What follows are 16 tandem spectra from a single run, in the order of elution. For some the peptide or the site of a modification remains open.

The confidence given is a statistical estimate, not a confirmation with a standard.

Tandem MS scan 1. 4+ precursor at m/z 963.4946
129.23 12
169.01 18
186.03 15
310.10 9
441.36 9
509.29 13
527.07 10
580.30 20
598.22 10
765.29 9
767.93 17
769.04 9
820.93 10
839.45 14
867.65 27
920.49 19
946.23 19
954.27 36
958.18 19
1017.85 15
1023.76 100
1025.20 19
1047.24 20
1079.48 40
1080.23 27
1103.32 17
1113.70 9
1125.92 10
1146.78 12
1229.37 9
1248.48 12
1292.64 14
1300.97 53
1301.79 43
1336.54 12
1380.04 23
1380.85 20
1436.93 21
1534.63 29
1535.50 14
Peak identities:
- 1023.76: y31+++
- 1300.97: y26++
- 1079.48: y33+++
- 954.27: y10
- 1534.63: y31++
- 1380.04: y28++
- 1436.93: y29++
- 1047.24: y32+++
- 1025.20: y21++
- 958.18: y29+++
- 920.49: y28+++
- 169.01: b2-NH3
- 1103.32: y34+++
- 186.03: b2
- 1292.64: y26-NH3++ or y26-H2O++
- 839.45: y9
- 1146.78: y23++
- 1336.54: y27++
- 527.07: b5-NH3
- 1125.92: b34+++
- 598.22: b6-NH3
- 765.29: b8-H2O
Best candidate: QGQETAPAPVLSAPVLN(deam)KPKKPLGSGNTDDSFAGGSEGK, 0.35; else QGQETAPAPVLSAPVLNKPKKPLGSGN(deam)TDDSFAGGSEGK, 0.30; else QGQETAPAPVLSAPVLNKPKKPLGSGNTDDSFAGGSEGK at M+1, 0.10
Neutral mass: 3849.949 Da

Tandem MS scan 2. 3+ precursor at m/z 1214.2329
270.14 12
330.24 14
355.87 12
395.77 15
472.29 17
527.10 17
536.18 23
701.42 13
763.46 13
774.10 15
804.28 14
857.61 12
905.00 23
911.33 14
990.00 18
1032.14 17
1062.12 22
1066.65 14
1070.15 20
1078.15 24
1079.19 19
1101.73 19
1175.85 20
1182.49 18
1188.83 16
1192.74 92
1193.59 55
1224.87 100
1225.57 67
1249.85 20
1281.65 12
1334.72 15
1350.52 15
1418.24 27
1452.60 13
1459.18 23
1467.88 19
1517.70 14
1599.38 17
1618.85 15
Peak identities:
- 1224.87: y22++
- 1192.74: b11
- 1193.59: b11 iso1
- 536.18: y4
- 1467.88: y26++ or b27++
- 527.10: b6-NH3
- 1334.72: y12
- 1618.85: y14
- 330.24: b4
- 911.33: b25+++
- 763.46: y7
- 1281.65: y23++
Best candidate: SGNADVYENEIPGGQYTNLHFQ(deam)AHSM(ox)GLGNKFK, 0.60; else SGNADVYENEIPGGQYTNLHFQAHSM(ox)GLGN(deam)KFK, 0.15
The doubt is over which residue is modified.
Neutral mass: 3639.677 Da

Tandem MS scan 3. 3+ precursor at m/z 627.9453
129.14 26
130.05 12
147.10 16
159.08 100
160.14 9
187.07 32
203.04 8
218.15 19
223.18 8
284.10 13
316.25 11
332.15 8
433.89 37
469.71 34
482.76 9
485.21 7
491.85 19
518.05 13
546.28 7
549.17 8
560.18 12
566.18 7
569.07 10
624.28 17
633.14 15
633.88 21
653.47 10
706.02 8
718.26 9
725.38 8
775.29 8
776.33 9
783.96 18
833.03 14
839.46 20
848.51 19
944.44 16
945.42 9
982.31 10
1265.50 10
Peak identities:
- 159.08: a2
- 469.71: b9++
- 187.07: b2
- 129.14: y1-H2O
- 839.46: y16-H2O++
- 218.15: y2
- 848.51: y16++
- 783.96: y15++
- 624.28: y12-H2O++
- 147.10: y1
- 944.44: y9
- 633.14: y12++
- 833.03: b16++
- 518.05: b10++ or b5
- 316.25: b3
- 1265.50: y12
- 945.42: y9 iso1
- 718.26: y14++
- 776.33: y7
- 775.29: y15-NH3++ or y15-H2O++
- 332.15: y6++
Best candidate: SVEMAVPADPANLDSEAK with a calcium ion in place of two protons (+37.947 Da); the site is not settled, 0.90
Neutral mass: 1880.814 Da

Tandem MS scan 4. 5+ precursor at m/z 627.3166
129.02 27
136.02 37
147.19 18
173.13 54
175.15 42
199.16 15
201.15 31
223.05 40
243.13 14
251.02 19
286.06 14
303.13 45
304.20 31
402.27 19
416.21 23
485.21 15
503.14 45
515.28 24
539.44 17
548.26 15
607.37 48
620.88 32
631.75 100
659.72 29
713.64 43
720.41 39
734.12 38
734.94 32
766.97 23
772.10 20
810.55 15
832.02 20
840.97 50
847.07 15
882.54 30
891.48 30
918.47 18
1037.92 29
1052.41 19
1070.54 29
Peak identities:
- 607.37: b5
- 303.13: y2
- 503.14: y4
- 175.15: y1
- 223.05: a2
- 720.41: b6
- 734.12: b13++ or y11++
- 136.02: Imm-Y
- 416.21: y3
- 251.02: b2
- 918.47: y23+++
- 485.21: y4-H2O
- 286.06: y2-NH3
Best candidate: HIEVQILGDKYGNVVHLYERDC(triox)SIQR, 0.35
Neutral mass: 3131.547 Da

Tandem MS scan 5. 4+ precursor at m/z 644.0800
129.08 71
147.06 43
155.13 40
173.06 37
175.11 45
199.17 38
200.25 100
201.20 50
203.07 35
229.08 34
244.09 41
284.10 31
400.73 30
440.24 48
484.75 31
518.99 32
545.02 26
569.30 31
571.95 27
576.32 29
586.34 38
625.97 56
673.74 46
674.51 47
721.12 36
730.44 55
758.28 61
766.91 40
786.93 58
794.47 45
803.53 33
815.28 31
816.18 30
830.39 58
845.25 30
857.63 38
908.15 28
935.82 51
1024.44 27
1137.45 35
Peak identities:
- 758.28: b7
- 830.39: y14++
- 730.44: y12++
- 935.82: y17++
- 673.74: y11++
- 175.11: y1
- 794.47: b15++
- 203.07: a2
- 815.28: b8
Best candidate: MVIEEVGGPAEIFNTSLKETNHR at M+2, 0.90
Molecular formula: C111H179N31O37S
Neutral mass: 2572.291 Da (M+2 peak)

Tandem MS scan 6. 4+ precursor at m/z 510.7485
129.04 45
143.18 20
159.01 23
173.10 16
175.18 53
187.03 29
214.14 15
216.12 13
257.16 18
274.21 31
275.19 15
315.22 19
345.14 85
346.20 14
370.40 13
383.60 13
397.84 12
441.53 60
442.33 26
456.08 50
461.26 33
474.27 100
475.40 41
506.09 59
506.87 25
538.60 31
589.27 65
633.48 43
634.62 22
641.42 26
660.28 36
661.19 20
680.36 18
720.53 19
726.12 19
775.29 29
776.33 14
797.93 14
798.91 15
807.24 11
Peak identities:
- 474.27: y4
- 345.14: y3
- 589.27: y5
- 175.18: y1
- 633.48: b12++
- 475.40: y4 iso1
- 660.28: y6
- 461.26: b9-H2O++
- 274.21: y2
- 538.60: y15+++
- 775.29: y7
- 661.19: y6 iso1
- 315.22: b3
- 257.16: y2-NH3
- 173.10: y3++
- 214.14: b2
- 797.93: y15-H2O++
- 776.33: y7 iso1
- 807.24: y15++
Best candidate: VNTIPGFDGVVKDADEAVR with a calcium ion in place of two protons (+37.947 Da) (unlocalised), 0.90
Neutral mass: 2038.965 Da

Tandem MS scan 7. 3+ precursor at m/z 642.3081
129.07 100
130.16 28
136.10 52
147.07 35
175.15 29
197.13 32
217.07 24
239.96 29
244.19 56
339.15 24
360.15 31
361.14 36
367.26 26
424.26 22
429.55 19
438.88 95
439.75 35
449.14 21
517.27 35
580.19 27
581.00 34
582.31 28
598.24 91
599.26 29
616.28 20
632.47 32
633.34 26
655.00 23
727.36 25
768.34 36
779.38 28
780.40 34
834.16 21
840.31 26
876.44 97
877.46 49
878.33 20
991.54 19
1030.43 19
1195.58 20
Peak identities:
- 129.07: y1-H2O
- 876.44: y7
- 438.88: y7++
- 598.24: y10++
- 877.46: y7 iso1
- 768.34: b7-H2O
- 147.07: y1
- 517.27: y4
- 632.47: y5
- 239.96: b2-NH3
- 779.38: y6
- 655.00: y11++
- 834.16: y14++
- 616.28: b5
- 1195.58: y10
- 991.54: y8
- 1030.43: b9-H2O
Best candidate: QQEDDLGFDPFDITRK at M+1, 0.99
Molecular formula: C84H126N22O30
Neutral mass: 1923.902 Da (M+1 peak)

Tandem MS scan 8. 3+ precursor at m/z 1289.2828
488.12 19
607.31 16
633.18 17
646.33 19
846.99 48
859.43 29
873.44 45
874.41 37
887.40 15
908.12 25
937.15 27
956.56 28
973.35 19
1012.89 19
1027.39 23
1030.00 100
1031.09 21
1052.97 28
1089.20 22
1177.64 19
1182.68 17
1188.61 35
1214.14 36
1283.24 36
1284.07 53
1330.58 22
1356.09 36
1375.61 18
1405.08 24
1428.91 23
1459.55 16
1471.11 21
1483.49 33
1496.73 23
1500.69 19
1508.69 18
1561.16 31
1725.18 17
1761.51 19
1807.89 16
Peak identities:
- 1030.00: b17++
- 873.44: b7
- 1214.14: b21++
- 1283.24: p-H2O+++
- 1188.61: y11
- 1561.16: b28++
- 859.43: y8
- 908.12: b15++
- 1496.73: y27++
- 1330.58: b23-NH3++ or b23-H2O++
- 1725.18: b31++
- 1182.68: b10
- 1459.55: b12
Best candidate: YLPREVDPLVYNMSHEDPGDVSYSEIGGLSEQIR at M+1, 0.90
Molecular formula: C169H258N44O58S
Neutral mass: 3864.827 Da (M+1 peak)

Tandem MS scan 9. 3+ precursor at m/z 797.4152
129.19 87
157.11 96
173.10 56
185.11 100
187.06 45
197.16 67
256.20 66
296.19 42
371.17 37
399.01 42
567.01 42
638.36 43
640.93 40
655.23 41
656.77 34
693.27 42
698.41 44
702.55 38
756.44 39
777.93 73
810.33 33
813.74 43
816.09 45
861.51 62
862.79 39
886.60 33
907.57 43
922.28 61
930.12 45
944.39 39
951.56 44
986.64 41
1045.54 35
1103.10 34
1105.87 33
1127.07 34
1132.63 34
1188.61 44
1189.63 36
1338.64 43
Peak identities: none
Best candidate: no peptide assigned
Neutral mass: 2389.224 Da

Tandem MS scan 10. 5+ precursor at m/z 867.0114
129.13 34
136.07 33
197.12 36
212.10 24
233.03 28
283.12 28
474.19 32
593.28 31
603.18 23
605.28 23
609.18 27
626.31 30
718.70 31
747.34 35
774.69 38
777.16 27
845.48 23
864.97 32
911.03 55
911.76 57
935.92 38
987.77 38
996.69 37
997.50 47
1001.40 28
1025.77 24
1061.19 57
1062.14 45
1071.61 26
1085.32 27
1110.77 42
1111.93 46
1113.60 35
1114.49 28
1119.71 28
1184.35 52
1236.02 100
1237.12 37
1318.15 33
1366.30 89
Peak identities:
- 1236.02: y22++
- 1061.19: y19++
- 911.03: y24+++
- 1184.35: y21++
- 1110.77: y20++
- 996.69: y18++
- 747.34: y7
- 129.13: a2 or y1-H2O
- 136.07: Imm-Y
- 474.19: y4
- 777.16: y15++
- 605.28: y5
Best candidate: VGASVSFPVMPNANNDPYCFVEFYEHRDAAAALAAMNGRK at M+1, 0.85
Molecular formula: C191H285N53O57S3
Neutral mass: 4330.021 Da (M+1 peak)

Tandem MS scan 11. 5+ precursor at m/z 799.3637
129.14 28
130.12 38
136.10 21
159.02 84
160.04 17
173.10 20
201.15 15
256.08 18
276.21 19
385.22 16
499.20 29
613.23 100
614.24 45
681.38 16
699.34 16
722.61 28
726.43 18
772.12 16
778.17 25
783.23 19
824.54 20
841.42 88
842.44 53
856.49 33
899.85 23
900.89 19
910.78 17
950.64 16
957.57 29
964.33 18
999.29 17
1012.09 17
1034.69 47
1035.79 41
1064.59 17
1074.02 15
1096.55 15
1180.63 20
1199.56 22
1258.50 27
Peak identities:
- 613.23: b5
- 841.42: b7
- 159.02: Imm-W
- 842.44: b7 iso1
- 1034.69: y17++
- 614.24: b5 iso1
- 130.12: y1-NH3
- 856.49: b14++
- 957.57: y7 or y15++
- 499.20: b4
- 722.61: y11++
- 1258.50: y21++
- 1199.56: a10
- 136.10: Imm-Y
- 276.21: y2
- 256.08: b2
- 726.43: b6
- 1012.09: b17++
- 772.12: y12++
- 681.38: y5
- 385.22: b3
- 1096.55: b9-H2O
Best candidate: RVENNLDWSLM(ox)CPHE(-h2o)CPGLEEVWGDKFEELYEK, 0.65; else RVENNLDWS(-h2o)LM(ox)CPHECPGLEEVWGDKFEELYEK, 0.15
The doubt is over which residue is modified.
Neutral mass: 3991.782 Da

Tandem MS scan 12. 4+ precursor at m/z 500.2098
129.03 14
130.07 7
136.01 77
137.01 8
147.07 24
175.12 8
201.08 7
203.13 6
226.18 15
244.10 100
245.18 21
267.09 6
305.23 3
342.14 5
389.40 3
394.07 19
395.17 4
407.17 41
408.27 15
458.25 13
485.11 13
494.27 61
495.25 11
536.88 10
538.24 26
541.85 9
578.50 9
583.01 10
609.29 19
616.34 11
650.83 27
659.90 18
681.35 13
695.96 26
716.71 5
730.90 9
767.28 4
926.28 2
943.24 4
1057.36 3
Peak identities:
- 244.10: y2
- 136.01: Imm-Y
- 494.27: b8++
- 407.17: y3
- 650.83: b11-H2O++
- 538.24: y4
- 695.96: y12++
- 147.07: y1
- 394.07: b3
- 609.29: y5
- 659.90: b11++
- 226.18: y2-H2O
- 408.27: y3 iso1
- 129.03: y1-H2O
- 485.11: b8-H2O++
- 616.34: b10++
- 730.90: b13++
- 541.85: b9-H2O++
- 395.17: b3 iso1
- 767.28: y7
- 305.23: y5++
- 926.28: b16++
Best candidate: YDDITPEDIMSAAMYPK, carrying a calcium ion in place of two protons (+37.947 Da) at an undetermined site, 0.90
Neutral mass: 1996.810 Da

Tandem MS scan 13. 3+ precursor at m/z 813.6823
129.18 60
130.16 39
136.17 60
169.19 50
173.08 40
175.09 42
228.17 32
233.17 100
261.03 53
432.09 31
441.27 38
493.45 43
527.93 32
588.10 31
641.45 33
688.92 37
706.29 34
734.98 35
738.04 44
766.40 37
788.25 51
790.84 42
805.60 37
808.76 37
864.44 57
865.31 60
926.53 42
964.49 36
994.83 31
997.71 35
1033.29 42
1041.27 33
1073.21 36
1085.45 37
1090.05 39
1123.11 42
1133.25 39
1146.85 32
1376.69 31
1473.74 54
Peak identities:
- 233.17: a2
- 136.17: Imm-Y
- 864.44: y6
- 1473.74: y11
- 261.03: b2
- 788.25: b14++
- 175.09: y1
- 441.27: y3
- 688.92: y10++
- 1376.69: y10
Best candidate: M(ox)IMDTAGNDPYCFVEFFEHR at M+1, 0.75; else MIM(ox)DTAGNDPYCFVEFFEHR at M+1, 0.15
The doubt is over which residue is modified.
Neutral mass: 2438.025 Da (M+1 peak)

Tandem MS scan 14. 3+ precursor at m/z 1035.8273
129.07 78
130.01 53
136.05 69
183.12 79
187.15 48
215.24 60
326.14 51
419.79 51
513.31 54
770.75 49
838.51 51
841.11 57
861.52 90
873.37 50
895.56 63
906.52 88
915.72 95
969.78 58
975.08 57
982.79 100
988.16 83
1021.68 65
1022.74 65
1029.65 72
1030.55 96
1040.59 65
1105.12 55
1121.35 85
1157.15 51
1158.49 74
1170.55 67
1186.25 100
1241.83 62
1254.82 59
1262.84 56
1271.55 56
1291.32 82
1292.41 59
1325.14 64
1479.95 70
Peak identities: none
Best candidate: unknown
Neutral mass: 3104.460 Da

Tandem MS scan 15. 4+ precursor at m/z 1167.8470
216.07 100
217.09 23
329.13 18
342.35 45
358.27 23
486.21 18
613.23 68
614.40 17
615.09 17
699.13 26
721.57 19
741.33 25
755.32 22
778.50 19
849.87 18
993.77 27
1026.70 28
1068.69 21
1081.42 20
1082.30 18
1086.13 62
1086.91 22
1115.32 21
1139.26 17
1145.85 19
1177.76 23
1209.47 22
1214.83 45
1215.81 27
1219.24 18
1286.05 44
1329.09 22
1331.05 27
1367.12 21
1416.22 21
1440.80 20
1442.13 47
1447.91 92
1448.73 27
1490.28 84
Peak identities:
- 216.07: b2
- 613.23: y5
- 1331.05: y23++
- 741.33: y6
- 1115.32: y9
- 1440.80: y12
- 329.13: b3
- 615.09: y10++
- 614.40: y5 iso1
Best candidate: TNIPFLQNVLNNNQFLHGTVDTQFIDENPDLFNLKPVQNR at M+1, 0.40; else TNIPFLQNVLNNNQFLHGTVDTQFIDENPDLFN(deam)LKPVQNR, 0.05; else TNIPFLQNVLNNNQFLHGTVDTQFIDEN(deam)PDLFNLKPVQNR, 0.05
Neutral mass: 4667.359 Da (M+1 peak)

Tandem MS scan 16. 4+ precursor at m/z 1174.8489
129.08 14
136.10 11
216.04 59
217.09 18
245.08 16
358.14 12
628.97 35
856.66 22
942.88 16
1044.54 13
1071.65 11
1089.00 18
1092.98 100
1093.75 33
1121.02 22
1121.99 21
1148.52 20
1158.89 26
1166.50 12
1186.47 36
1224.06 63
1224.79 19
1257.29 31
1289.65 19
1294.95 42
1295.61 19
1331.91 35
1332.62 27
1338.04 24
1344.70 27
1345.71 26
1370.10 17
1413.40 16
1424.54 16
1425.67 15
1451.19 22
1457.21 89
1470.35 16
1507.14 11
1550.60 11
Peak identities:
- 1224.06: y31+++
- 216.04: b2
- 1294.95: y33+++
- 628.97: y10++
- 1344.70: y23++
- 1158.89: y19++
- 856.66: y14++
- 1370.10: b24-H2O++ or b24-NH3++
- 1413.40: y24++
- 942.88: y24+++
Best candidate: TNIPFLQNVLNNNQFLHGTVDTQFIDENPDLFNLRPVQNR at M+1, 0.70
Neutral mass: 4695.366 Da (M+1 peak)

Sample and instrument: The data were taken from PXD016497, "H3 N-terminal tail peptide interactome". Source species: Xenopus laevis. Conditions of this sample: material: egg extract; extract: biotinylated H3.3 N-terminal tail peptide pull-down, streptavidin beads. The digest was prepared with trypsin. The mass spectrometer used was Orbitrap Fusion, with HCD as the fragmentation method. The fragment scans are low resolution (about ±0.5 m/z).